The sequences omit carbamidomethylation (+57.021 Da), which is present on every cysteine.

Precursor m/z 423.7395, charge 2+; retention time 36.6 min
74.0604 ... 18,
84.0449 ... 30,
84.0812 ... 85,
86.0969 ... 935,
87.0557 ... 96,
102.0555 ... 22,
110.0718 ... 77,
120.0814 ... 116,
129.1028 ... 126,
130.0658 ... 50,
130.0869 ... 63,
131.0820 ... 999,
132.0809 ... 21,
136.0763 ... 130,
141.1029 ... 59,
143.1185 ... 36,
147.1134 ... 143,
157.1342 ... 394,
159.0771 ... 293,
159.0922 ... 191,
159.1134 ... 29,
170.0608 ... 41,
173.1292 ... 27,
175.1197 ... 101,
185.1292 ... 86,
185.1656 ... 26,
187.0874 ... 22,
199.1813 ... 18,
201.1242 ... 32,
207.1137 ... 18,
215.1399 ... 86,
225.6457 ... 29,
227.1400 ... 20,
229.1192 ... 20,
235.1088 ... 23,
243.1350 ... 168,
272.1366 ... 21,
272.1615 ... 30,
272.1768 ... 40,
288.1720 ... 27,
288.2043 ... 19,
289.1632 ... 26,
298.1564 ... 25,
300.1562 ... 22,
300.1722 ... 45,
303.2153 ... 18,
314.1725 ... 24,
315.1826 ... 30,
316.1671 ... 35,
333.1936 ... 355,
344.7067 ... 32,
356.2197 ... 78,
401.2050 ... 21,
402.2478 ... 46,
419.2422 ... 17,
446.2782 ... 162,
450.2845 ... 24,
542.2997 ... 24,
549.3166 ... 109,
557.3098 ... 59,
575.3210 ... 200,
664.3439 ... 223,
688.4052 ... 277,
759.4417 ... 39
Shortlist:
  SALEIWK [99%]
Mods: none
Monoisotopic mass: 845.4647 Da
Mass error: -0.3 ppm
Bonds covered: 6 of 6
Measured neutral mass: 845.464 Da
Annotated peaks: 84.0449 (imm(E-18)) | 84.0812 (imm(K-17)) | 86.0969 (imm(L/I)) | 102.0555 (imm(E)) | 129.1028 (y1-18) | 130.0869 (y1-17) | 131.0820 (a2) | 147.1134 (y1) | 157.1342 (int AL-28) | 159.0771 (b2) | 159.0922 (imm(W)) | 185.1292 (int AL) | 215.1399 (int LE-28) | 243.1350 (int LE) | 272.1615 (b3) | 272.1768 (int IW-28) | 300.1722 (int IW) | 314.1725 (int ALE) | 315.1826 (y2-18) | 316.1671 (y2-17) | 333.1936 (y2) | 344.7067 (y5(2+)) | 356.2197 (int LEI) | 401.2050 (b4) | 446.2782 (y3) | 542.2997 (int LEIW) | 557.3098 (y4-18) | 575.3210 (y4) | 688.4052 (y5) | 759.4417 (y6)

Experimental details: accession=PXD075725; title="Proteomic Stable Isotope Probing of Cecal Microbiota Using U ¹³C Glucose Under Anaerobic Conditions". Digestion was done with trypsin. The instrument in this experiment was Orbitrap Fusion Lumos; ions were fragmented by HCD.